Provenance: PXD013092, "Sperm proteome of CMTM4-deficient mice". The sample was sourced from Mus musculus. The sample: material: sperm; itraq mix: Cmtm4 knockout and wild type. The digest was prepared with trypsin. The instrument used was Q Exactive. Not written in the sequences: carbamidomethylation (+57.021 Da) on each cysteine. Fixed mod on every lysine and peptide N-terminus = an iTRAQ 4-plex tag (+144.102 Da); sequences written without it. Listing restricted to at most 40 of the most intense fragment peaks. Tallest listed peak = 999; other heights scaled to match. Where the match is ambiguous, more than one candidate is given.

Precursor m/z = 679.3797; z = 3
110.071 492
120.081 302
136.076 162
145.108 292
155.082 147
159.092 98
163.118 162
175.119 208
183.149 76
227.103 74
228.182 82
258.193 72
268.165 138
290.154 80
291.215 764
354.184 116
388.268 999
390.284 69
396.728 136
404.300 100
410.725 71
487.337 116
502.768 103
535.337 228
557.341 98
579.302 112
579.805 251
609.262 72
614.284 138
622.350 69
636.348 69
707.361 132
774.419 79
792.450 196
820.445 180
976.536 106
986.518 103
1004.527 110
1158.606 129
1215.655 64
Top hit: YRDQIPSPGLMVFPK [almost certain, 99%]
Mods: only the fixed ones
Chemical formula: C89[13C]6H150N22[15N]2O23S
Backbone bonds with an ion: 9 of 14
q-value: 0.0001
Taxon: Mus musculus
Residues the ladder does not order: Y1-D3, P6-S7, P8-G9, M11-V12
Fragment ions:
388.268: y2
291.215: y1
120.081: immonium F
145.108: whole tag
579.805: b9++
535.337: y3
792.450: a5
820.445: b5
136.076: immonium Y
155.082: internal PG
268.165: internal PGL
707.361: b4
1158.606: b9
354.184: b4++
579.302: b3
1004.527: b7
976.536: a7
986.518: b7-H2O
502.768: b7++
290.154: b3++
410.725: b5++
636.348: b10++